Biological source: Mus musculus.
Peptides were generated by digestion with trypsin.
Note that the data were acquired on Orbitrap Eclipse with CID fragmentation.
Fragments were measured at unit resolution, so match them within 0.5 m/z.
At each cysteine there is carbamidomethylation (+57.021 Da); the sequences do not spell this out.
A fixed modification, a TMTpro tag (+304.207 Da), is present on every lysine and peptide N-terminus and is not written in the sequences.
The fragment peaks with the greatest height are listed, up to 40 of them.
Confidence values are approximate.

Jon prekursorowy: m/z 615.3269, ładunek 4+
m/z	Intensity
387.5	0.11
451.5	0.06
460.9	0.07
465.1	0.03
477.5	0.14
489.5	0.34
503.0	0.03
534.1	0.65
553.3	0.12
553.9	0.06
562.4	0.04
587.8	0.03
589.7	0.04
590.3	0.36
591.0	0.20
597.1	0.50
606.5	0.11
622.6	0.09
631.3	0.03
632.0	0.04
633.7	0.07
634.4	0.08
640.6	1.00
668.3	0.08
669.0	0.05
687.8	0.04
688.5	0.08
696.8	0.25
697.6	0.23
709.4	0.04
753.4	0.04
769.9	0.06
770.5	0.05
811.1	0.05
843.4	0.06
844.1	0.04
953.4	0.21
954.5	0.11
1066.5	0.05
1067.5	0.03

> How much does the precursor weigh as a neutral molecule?
The calculation (m/z − 1.00728) × 4 returns 2457.278 Da.

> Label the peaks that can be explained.
y4^2 (387.5), y1 (451.5), y5^2 (460.9), b6^2 (477.5), y6^2 (489.5), a3 or b7^2 (534.1), y7^2 (553.3), b3 (562.4), b8^2 (590.3), y8^2 (597.1), y9^2 (640.6), y10^2 (696.8), b4 (709.4), y11^2 (753.4), b12^2 (769.9), y12^2 (811.1), b13^2 (843.4), b6 (953.4), b6+i (954.5), b7 (1066.5), b7+i (1067.5)

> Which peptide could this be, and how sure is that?
AADFEDLLSSQGFNAHK (prob. 0.99)

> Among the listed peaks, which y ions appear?
y1, y4, y5, y6, y7, y8, y9, y10, y11 and y12.

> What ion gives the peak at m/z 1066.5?
Identity of m/z 1066.5: b7 - the first 7 residues (AADFEDL), charge 1+.

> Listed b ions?
b3, b4, b6, b7, b8, b12 and b13.

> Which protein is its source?
Auxilin (Dnajc6, Q80TZ3), residues 804 to 820.